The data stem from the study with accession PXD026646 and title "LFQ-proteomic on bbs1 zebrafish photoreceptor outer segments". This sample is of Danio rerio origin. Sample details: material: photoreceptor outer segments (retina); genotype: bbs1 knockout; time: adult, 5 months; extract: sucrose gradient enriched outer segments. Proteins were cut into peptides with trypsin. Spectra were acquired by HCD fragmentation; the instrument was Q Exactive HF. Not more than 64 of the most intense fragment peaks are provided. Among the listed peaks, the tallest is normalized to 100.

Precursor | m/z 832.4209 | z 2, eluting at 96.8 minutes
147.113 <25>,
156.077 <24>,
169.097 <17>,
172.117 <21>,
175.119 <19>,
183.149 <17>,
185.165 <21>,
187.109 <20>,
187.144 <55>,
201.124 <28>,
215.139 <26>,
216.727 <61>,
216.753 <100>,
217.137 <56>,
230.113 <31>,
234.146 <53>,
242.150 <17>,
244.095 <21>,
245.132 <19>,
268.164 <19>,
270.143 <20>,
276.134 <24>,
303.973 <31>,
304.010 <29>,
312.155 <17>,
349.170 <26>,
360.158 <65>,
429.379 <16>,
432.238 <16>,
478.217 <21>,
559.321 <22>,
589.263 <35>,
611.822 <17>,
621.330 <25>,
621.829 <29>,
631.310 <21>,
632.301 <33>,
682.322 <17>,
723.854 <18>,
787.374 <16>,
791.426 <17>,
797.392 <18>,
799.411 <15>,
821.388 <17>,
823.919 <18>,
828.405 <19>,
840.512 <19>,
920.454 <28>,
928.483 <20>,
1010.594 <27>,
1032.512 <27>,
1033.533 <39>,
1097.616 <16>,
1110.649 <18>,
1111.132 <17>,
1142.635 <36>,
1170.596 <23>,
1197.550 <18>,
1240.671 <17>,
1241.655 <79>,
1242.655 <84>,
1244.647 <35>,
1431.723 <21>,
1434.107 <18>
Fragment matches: 1242.655 (y11 13C); 1241.655 (y11); 234.146 (y2); 1033.533 (y9); 621.829 (y11^2+ 13C); 920.454 (y8); 349.170 (y3); 621.330 (y11^2+); 147.113 (y1); 276.134 (b3); 1170.596 (y10); 478.217 (y4); 631.310 (b6); 823.919 (parent-NH3^2+); 791.426 (y7)
Rank 1: AFGFAHLESLLEDSK
Reliability: near certain
Elemental formula: C76H114N18O24; Theoretical neutral mass: 1662.8253 Da; Precursor error: +1.1 ppm; Share of listed intensity explained: 29%; From protein: Ubiquitin thioesterase (otub1b, F6P1A9); Observed mass: 1662.827 Da